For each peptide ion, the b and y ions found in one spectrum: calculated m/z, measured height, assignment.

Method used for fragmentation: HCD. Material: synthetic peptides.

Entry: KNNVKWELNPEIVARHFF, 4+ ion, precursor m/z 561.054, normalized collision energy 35
(166.09) 492 = y1
(243.15) 92 = b2
(292.68) 31 = b5++
(313.15) 430 = y2
(339.18) 123 = y5++
(340.19) 108 = y8+++
(357.19) 154 = b3
(372.54) 77 = y9+++
(376.20) 31 = b9+++
(385.72) 92 = b6++
(388.71) 246 = y6++
(445.26) 200 = y7++
(450.24) 184 = b7++
(456.26) 415 = b4
(489.26) 31 = b12+++
(506.78) 231 = b8++
(509.78) 46 = y8++
(553.29) 46 = y13+++
(558.30) 876 = y9++
(563.80) 599 = b9++
(584.35) 215 = b5
(595.99) 15 = y14+++
(598.00) 77 = b15+++
(606.31) 169 = y4
(612.33) 169 = b10++
(615.32) 184 = y10++
(629.01) 31 = y15+++
(643.69) 123 = b16+++
(671.87) 92 = y11++
(676.85) 292 = b11++
(677.35) 999 = y5
(705.04) 77 = y17+++
(733.39) 77 = b12++
(736.39) 92 = y12++
(770.43) 61 = b6
(776.42) 892 = y6
(829.43) 92 = y13++
(889.50) 523 = y7
(893.48) 46 = y14++
(896.50) 61 = b15++
(899.47) 77 = b7
(965.03) 15 = b16++
(1012.56) 46 = b8
(1018.55) 77 = y8
(1115.60) 200 = y9
(1126.60) 61 = b9

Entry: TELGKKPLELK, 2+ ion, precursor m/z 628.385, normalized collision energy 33
(147.11) 350 = y1
(231.10) 999 = b2
(260.20) 500 = y2
(344.18) 110 = b3
(389.24) 60 = y3
(401.20) 60 = b4
(428.29) 20 = y7++
(456.80) 140 = y8++
(498.79) 20 = b9++
(502.32) 20 = y4
(513.34) 739 = y9++
(529.30) 40 = b5
(555.33) 40 = b10++
(577.86) 120 = y10++
(599.38) 529 = y5
(657.39) 110 = b6
(727.47) 270 = y6
(855.57) 80 = y7
(867.53) 20 = b8
(912.59) 410 = y8
(996.57) 190 = b9
(1025.67) 260 = y9
(1109.66) 100 = b10

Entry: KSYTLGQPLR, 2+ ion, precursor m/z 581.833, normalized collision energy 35
(175.12) 382 = y1
(216.13) 135 = b2
(288.20) 22 = y2
(379.20) 56 = b3
(385.26) 224 = y3
(480.25) 34 = b4
(513.31) 67 = y4
(570.34) 629 = y5
(593.33) 45 = b5
(683.42) 460 = y6
(778.41) 67 = b7
(784.47) 707 = y7
(947.53) 617 = y8
(988.55) 22 = b9
(1034.56) 999 = y9

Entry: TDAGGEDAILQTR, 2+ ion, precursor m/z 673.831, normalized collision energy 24
(175.12) 80 = y1
(217.08) 669 = b2
(276.17) 330 = y2
(288.12) 360 = b3
(345.14) 160 = b4
(402.16) 100 = b5
(404.23) 500 = y3
(501.76) 20 = y9++
(517.31) 999 = y4
(530.28) 50 = y10++
(531.20) 200 = b6
(565.79) 529 = y11++
(623.31) 40 = y12++
(630.39) 430 = y5
(646.23) 130 = b7
(701.43) 340 = y6
(717.27) 170 = b8
(816.46) 629 = y7
(830.35) 220 = b9
(943.44) 80 = b10
(945.50) 210 = y8
(1002.52) 350 = y9
(1059.54) 609 = y10
(1071.50) 40 = b11
(1130.58) 290 = y11
(1172.54) 10 = b12
(1245.61) 20 = y12

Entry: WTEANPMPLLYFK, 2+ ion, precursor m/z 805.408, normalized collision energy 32
(147.11) 130 = y1
(288.13) 210 = b2
(294.18) 190 = y2
(390.74) 10 = y6++
(417.18) 80 = b3
(457.24) 280 = y3
(488.21) 70 = b4
(504.78) 30 = y8++
(570.33) 180 = y4
(602.26) 50 = b5
(683.41) 20 = y5
(780.47) 869 = y6
(911.51) 100 = y7
(1008.56) 999 = y8
(1122.60) 280 = y9
(1153.57) 20 = b10
(1193.64) 210 = y10
(1322.68) 220 = y11
(1423.73) 120 = y12

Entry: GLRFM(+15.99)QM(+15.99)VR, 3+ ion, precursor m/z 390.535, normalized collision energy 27
(164.11) 92 = b3++
(171.11) 130 = b2
(175.12) 370 = y1
(274.19) 703 = y2
(275.14) 37 = y4++
(311.16) 148 = b5++
(327.21) 462 = b3
(348.66) 37 = y5++
(375.19) 74 = b6++
(421.22) 555 = y3
(448.71) 19 = b7++
(474.28) 278 = b4
(500.25) 999 = y7++
(549.28) 537 = y4
(556.79) 74 = y8++
(621.32) 240 = b5
(696.32) 55 = y5
(749.38) 92 = b6

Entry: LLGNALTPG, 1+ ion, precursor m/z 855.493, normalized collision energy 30
(173.09) 300 = y2
(227.18) 200 = b2
(274.14) 250 = y3
(284.20) 70 = b3
(398.24) 150 = b4
(469.28) 999 = b5
(582.36) 240 = b6
(683.41) 410 = b7

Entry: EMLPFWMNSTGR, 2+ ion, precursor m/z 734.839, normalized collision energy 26
(232.14) 20 = y2
(261.09) 450 = b2
(333.19) 20 = y3
(374.17) 100 = b3
(420.22) 30 = y4
(499.73) 10 = y8++
(534.26) 90 = y5
(548.26) 999 = y9++
(604.80) 260 = y10++
(665.30) 190 = y6
(804.37) 10 = b6
(851.38) 240 = y7
(998.45) 90 = y8
(1095.50) 869 = y9
(1208.59) 60 = y10

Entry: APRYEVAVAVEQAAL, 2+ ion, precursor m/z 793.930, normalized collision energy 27
(132.10) 90 = y1
(203.14) 160 = y2
(274.18) 100 = y3
(325.20) 30 = b3
(394.21) 40 = b7++
(402.23) 140 = y4
(443.74) 340 = b8++
(479.26) 999 = b9++
(528.80) 639 = b10++
(531.28) 100 = y5
(593.32) 539 = b11++
(617.30) 110 = b5
(630.35) 40 = y6
(657.35) 490 = b12++
(692.86) 969 = b13++
(701.38) 60 = y7
(716.37) 260 = b6
(728.38) 90 = b14++
(787.41) 360 = b7
(886.48) 919 = b8
(957.52) 979 = b9
(1056.58) 899 = b10
(1185.63) 589 = b11
(1313.68) 210 = b12
(1384.72) 70 = b13

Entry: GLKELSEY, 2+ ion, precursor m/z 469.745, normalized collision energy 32
(171.11) 80 = b2
(182.08) 999 = y1
(299.21) 50 = b3
(311.12) 20 = y2
(398.16) 20 = y3
(428.25) 190 = b4
(541.33) 160 = b5
(628.37) 120 = b6
(757.41) 110 = b7
(768.38) 170 = y6

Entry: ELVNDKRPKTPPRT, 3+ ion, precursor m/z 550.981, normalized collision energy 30
(120.07) 20 = y1
(235.64) 20 = y4++
(243.13) 340 = b2
(342.20) 30 = b3
(398.74) 40 = y7++
(428.24) 30 = b7++
(470.27) 539 = y4
(476.79) 110 = y8++
(540.84) 769 = y9++
(571.32) 40 = y5
(598.35) 190 = y10++
(655.37) 929 = y11++
(704.90) 999 = y12++
(761.45) 40 = y13++
(796.47) 80 = y7

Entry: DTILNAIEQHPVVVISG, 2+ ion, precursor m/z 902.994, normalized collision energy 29
(163.07) 338 = y2
(217.08) 323 = b2
(276.16) 461 = y3
(330.17) 999 = b3
(375.22) 108 = y4
(443.25) 507 = b4
(474.29) 31 = y5
(557.29) 169 = b5
(568.29) 31 = b10++
(628.33) 738 = b6
(666.35) 184 = b12++
(670.41) 169 = y7
(715.89) 415 = b13++
(741.41) 200 = b7
(765.42) 184 = b14++
(807.47) 123 = y8
(821.96) 31 = b15++
(865.48) 15 = b16++
(870.46) 61 = b8
(935.53) 77 = y9
(998.52) 31 = b9
(1064.57) 323 = y10
(1135.57) 215 = b10
(1177.66) 277 = y11
(1248.69) 184 = y12
(1331.70) 123 = b12
(1362.74) 246 = y13
(1430.76) 200 = b13
(1475.82) 61 = y14
(1529.83) 154 = b14